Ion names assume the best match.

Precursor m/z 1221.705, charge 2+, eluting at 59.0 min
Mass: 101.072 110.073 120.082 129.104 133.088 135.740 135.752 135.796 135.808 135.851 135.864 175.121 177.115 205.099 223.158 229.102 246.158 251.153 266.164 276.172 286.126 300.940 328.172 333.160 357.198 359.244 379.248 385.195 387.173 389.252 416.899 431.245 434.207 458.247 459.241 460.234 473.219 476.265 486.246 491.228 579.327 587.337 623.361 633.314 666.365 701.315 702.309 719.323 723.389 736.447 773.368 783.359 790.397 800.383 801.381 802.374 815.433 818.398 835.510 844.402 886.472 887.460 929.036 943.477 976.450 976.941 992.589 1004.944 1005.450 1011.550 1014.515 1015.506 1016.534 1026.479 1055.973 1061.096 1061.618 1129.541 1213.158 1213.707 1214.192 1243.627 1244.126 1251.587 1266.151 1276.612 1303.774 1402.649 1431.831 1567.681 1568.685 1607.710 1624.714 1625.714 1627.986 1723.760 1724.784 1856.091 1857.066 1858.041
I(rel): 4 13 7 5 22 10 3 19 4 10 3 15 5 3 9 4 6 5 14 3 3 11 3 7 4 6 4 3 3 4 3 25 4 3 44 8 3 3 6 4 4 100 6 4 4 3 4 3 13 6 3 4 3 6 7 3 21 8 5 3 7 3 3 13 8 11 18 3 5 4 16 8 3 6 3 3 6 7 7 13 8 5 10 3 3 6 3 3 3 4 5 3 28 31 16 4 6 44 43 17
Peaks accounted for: Q immonium 101.072, H immonium 110.073, y1 175.121, y2 276.172, int MPV 328.172, int KPM 357.198, int LHK 379.248, y3 389.252, a4 431.245, b4 459.241, b5 587.337, y5 623.361, b6-H2O 666.365, y6 736.447, b7 815.433, y7 835.510, y17(2+) 992.589, b9 1011.550, y18(2+) 1061.096, precursor-NH3(2+) 1213.158, y11 1303.774, y12 1431.831, y14 1627.986, y16 1856.091
Proposed peptide: (pyro)-QPLHKPMPVQQQVIVLYALTR
Chance of being right: 99%
Elemental formula: C113H184N30O28S; Backbone bonds with an ion: 12 of 20; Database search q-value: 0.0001; Observed mass: 2441.395 Da; Order not shown by the fragments: Q1-L3, P6-M7, P8-V9, Q11-I14, Y17-A18

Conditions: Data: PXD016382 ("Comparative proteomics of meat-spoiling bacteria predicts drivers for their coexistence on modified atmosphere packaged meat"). Recorded for this sample: material: bacterial cells; medium: meat simulation medium; time: exponential growth phase. Digested with trypsin. Spectra from Q Exactive HF-X, fragmentation method HCD.